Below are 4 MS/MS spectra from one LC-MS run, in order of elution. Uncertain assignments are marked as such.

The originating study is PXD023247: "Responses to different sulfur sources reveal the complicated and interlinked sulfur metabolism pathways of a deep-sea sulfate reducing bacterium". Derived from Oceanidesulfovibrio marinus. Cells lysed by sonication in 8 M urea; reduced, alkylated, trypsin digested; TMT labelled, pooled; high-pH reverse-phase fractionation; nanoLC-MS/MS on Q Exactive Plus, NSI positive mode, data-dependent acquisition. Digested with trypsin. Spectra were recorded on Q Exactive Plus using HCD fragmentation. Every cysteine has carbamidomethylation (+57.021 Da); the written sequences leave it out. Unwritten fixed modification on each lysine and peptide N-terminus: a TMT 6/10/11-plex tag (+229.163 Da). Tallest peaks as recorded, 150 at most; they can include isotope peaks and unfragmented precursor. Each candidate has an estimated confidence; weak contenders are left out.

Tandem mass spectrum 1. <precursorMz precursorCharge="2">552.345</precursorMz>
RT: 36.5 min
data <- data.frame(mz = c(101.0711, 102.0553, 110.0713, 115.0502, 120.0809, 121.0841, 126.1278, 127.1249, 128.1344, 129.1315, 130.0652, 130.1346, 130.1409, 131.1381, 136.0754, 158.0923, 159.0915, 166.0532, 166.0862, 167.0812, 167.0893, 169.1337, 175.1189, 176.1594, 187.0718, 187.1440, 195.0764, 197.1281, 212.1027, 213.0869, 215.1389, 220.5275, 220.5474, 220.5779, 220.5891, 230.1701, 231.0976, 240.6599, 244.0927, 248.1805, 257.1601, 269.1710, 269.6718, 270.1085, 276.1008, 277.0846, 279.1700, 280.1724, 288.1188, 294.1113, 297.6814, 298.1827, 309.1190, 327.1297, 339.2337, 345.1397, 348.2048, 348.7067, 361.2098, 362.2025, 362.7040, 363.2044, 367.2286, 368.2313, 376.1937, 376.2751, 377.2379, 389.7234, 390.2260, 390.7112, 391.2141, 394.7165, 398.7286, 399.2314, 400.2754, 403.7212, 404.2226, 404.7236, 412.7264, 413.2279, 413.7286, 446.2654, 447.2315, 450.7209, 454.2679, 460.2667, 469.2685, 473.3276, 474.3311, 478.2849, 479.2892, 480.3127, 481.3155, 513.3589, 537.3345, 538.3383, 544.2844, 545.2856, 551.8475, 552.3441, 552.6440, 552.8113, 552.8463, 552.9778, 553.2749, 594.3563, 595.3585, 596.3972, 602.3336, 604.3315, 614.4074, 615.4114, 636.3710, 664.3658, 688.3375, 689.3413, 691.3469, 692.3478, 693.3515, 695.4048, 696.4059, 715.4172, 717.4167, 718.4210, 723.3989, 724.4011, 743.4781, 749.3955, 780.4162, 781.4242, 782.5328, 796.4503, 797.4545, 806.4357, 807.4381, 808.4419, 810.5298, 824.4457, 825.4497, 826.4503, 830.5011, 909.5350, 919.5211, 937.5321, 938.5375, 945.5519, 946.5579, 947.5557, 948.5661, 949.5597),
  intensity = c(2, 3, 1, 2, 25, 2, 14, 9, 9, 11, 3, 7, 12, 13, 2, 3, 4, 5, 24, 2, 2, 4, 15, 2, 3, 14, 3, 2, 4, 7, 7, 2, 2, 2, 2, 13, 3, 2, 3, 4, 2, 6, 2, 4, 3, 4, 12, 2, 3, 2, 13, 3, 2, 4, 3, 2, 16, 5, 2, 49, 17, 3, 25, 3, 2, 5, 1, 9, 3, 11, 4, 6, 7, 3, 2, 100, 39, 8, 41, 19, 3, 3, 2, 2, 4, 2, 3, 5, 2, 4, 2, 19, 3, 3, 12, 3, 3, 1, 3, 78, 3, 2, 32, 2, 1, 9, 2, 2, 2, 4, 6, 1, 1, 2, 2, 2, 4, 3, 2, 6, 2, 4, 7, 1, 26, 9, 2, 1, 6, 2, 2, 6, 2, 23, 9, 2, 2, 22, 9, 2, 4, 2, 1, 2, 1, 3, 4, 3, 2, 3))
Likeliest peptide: MSGVILVR, fair
Precursor neutral mass: 1102.675 Da
Matched peaks: 126.1278 = reporter | 127.1249 = reporter | 128.1344 = reporter | 129.1315 = reporter | 130.1346 = reporter | 130.1409 = reporter | 131.1381 = reporter | 158.0923 = y_1-NH3 | 175.1189 = y_1 | 230.1701 = tag ion | 257.1601 = y_2-NH3 | 361.2098 = b_1 | 552.3441 = p(2+) | 552.8463 = p(2+) 13C | 604.3315 = b_4 | 717.4167 = b_5 | 718.4210 = b_5 13C | 743.4781 = y_7 | 830.5011 = b_6

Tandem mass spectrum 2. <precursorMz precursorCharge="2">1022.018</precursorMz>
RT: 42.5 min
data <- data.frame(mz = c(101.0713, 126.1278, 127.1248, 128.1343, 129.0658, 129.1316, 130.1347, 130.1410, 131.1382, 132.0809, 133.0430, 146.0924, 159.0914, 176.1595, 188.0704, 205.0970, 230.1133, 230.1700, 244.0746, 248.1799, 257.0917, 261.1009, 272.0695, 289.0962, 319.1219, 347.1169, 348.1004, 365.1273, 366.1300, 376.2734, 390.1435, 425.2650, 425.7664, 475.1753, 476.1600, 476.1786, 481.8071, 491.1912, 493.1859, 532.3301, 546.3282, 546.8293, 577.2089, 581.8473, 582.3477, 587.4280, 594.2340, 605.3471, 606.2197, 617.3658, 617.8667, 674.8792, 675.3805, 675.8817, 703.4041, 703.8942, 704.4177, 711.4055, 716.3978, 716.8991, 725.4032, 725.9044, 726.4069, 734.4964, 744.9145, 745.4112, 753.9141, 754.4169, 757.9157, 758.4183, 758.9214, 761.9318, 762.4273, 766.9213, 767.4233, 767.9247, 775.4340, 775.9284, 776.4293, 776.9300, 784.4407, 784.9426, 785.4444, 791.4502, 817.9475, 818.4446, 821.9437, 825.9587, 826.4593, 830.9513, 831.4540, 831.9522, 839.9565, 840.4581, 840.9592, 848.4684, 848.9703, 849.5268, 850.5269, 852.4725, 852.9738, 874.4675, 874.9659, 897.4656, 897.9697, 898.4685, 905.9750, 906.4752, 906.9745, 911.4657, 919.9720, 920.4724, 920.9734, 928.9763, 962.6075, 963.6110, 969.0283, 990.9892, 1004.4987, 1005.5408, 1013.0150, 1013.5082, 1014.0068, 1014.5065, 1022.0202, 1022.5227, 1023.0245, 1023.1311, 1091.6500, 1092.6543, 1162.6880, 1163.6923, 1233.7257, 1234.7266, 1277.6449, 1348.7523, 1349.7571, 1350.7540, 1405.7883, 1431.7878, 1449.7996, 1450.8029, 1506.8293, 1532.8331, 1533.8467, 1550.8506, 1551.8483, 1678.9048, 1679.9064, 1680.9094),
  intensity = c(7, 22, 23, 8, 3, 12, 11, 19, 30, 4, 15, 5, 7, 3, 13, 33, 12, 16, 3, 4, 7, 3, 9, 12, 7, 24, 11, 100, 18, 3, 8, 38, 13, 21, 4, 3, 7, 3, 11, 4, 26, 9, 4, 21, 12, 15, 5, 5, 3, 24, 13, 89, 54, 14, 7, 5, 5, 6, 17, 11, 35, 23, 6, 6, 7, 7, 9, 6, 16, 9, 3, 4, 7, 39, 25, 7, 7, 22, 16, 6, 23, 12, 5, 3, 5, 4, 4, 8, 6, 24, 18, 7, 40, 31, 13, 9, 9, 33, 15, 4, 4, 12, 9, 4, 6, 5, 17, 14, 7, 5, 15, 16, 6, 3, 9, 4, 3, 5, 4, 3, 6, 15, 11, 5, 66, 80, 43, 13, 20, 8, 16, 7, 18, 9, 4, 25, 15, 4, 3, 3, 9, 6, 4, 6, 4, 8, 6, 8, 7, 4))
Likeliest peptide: no reliable match
Precursor neutral mass: 2042.021 Da

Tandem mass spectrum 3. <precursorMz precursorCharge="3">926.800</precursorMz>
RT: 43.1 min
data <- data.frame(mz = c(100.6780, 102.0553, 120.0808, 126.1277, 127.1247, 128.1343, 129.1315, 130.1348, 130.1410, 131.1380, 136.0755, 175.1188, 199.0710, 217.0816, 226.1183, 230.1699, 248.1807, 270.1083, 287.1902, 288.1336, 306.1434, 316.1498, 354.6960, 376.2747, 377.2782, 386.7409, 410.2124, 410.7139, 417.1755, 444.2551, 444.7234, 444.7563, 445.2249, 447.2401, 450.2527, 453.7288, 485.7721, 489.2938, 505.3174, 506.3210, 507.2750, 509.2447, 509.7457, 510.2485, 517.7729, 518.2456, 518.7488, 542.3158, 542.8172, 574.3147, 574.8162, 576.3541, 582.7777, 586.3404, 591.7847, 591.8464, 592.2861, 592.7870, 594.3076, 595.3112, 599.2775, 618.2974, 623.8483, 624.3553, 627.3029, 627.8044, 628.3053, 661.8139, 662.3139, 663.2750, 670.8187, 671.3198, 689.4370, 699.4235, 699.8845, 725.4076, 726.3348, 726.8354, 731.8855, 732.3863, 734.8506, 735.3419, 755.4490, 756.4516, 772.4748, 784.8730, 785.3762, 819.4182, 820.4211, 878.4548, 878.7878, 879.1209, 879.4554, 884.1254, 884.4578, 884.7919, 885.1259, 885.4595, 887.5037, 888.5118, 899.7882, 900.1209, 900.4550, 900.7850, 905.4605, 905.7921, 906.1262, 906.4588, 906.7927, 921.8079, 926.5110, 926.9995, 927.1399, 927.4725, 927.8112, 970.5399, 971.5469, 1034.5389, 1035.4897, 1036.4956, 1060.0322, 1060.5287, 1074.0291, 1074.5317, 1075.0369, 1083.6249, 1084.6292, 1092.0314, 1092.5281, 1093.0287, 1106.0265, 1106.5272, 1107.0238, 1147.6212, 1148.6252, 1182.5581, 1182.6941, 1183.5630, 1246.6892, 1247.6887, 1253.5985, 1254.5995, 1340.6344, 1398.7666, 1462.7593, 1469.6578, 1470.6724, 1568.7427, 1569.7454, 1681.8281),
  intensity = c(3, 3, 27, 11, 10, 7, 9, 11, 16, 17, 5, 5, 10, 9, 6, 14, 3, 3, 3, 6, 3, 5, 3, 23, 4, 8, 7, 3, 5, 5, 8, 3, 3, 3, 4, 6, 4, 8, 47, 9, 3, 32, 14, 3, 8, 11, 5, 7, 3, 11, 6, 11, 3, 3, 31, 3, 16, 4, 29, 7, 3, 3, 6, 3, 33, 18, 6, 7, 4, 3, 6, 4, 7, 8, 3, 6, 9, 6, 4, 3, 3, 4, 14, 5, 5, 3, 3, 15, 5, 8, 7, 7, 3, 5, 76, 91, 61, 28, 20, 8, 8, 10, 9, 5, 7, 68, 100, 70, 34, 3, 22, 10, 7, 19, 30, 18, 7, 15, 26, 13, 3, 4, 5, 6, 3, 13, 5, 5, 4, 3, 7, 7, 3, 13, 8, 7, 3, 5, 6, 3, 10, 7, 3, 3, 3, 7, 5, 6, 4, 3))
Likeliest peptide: unidentified
Precursor neutral mass: 2777.378 Da

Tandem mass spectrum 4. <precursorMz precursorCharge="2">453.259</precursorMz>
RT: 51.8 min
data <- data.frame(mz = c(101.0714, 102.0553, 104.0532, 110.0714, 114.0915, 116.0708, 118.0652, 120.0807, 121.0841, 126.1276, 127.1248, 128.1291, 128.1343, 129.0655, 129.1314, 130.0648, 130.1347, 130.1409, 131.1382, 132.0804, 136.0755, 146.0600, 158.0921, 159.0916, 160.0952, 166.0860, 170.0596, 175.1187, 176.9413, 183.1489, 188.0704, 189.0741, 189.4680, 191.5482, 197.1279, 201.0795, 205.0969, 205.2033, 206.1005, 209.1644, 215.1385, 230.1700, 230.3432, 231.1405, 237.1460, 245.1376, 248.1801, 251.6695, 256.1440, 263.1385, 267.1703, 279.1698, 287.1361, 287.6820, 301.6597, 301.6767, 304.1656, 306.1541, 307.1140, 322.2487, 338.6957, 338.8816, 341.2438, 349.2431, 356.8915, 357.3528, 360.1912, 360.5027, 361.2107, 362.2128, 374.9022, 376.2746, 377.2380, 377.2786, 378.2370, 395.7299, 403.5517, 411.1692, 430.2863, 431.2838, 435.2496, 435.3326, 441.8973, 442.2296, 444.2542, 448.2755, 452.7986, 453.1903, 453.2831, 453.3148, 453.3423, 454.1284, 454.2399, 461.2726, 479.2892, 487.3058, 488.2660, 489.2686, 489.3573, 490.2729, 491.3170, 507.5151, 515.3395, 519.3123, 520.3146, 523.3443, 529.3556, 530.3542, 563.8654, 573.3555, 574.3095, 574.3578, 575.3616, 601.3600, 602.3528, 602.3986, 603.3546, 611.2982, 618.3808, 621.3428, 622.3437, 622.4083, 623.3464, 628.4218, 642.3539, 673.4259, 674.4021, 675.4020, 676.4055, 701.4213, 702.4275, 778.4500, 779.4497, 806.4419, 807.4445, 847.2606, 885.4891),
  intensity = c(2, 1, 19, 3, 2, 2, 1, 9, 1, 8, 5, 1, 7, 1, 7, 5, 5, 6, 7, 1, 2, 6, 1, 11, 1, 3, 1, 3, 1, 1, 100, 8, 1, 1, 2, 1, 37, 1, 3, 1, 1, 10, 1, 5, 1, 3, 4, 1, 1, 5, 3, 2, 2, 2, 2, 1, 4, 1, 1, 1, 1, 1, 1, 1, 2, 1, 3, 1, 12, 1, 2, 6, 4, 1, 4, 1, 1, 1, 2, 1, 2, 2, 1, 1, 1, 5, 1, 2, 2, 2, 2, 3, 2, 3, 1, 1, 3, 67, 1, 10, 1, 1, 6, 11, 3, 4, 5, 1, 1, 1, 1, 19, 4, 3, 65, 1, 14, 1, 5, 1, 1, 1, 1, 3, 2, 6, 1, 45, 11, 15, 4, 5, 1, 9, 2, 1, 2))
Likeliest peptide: no reliable match
Precursor neutral mass: 904.503 Da